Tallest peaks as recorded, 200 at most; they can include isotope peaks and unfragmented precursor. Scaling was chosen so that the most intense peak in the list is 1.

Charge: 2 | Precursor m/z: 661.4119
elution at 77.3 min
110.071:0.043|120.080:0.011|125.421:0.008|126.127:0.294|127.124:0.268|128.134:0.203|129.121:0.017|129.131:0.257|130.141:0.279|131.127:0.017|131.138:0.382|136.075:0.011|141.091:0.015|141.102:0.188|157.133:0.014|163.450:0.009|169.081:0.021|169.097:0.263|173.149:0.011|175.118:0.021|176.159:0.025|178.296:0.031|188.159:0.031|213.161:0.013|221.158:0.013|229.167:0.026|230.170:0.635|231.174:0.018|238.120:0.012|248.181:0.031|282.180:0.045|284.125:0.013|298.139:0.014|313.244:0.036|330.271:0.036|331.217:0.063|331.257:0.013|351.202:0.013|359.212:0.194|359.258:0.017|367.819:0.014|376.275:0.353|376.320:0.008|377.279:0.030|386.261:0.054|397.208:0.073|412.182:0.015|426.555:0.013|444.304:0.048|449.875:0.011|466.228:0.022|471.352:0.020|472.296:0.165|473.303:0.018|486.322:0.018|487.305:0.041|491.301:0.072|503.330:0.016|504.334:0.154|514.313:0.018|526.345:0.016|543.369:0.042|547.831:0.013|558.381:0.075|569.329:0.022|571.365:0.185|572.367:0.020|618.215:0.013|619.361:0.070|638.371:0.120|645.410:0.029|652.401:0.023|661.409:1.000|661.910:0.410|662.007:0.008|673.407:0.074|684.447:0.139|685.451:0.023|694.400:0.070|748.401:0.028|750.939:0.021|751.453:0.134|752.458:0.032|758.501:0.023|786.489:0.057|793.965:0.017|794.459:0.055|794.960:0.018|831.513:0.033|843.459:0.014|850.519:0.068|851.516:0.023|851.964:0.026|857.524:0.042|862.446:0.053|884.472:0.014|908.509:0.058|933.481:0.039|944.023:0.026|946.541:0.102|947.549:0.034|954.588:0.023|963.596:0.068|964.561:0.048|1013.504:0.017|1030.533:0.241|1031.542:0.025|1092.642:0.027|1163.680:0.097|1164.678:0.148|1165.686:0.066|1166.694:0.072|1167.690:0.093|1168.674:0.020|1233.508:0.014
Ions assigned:
m/z 376.275: y1
m/z 491.301: y2
m/z 638.371: y3
m/z 751.453: y4
m/z 850.519: y5
m/z 963.596: y6
m/z 359.212: b1
m/z 472.296: b2
m/z 571.365: b3
m/z 684.447: b4
m/z 831.513: b5
m/z 946.541: b6
m/z 331.217: a1
m/z 444.304: a2
m/z 543.369: a3
m/z 652.401: prec-H2O++
m/z 661.409: prec++
m/z 120.080: Imm-F
m/z 230.170: cleaved tag
m/z 126.127: reporter ion
m/z 127.124: reporter ion
m/z 128.134: reporter ion
m/z 129.131: reporter ion
m/z 130.141: reporter ion
m/z 131.138: reporter ion
m/z 231.174: cleaved tag M+1
m/z 377.279: y1 M+1
m/z 473.303: b2 M+1
m/z 572.367: b3 M+1
m/z 661.910: prec++ M+1
m/z 685.451: b4 M+1
m/z 752.458: y4 M+1
m/z 851.516: y5 M+1
m/z 947.549: b6 M+1
Assignment: [+229.1629]-ELVLFDK[+229.1629]
Match confidence: 85%
Also possible: [+229.1629]-EIVLFDK[+229.1629] - 10%
PTMs: a TMT 6/10/11-plex tag on the N-terminus and a TMT 6/10/11-plex tag on K7
Elemental formula: C57[13C]8H106N10[15N]2O16
Monoisotopic mass: 1320.8059 Da
Mass error: +2.5 ppm
Backbone bonds with an ion: 6 of 6
Observed mass: 1320.809 Da
Residues the ladder does not order: none

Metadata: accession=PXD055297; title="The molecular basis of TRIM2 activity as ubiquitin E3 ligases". Organisms in this study: Homo sapiens and Mus musculus. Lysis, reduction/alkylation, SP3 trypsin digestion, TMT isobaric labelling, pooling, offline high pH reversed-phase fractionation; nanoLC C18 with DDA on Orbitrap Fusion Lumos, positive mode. Recorded for this sample: method: TMT isobaric labelling, high pH reversed-phase fractionation, nanoLC-MS/MS DDA; fraction: fraction 3. Peptides were generated by digestion with trypsin. How were the ions fragmented? By HCD.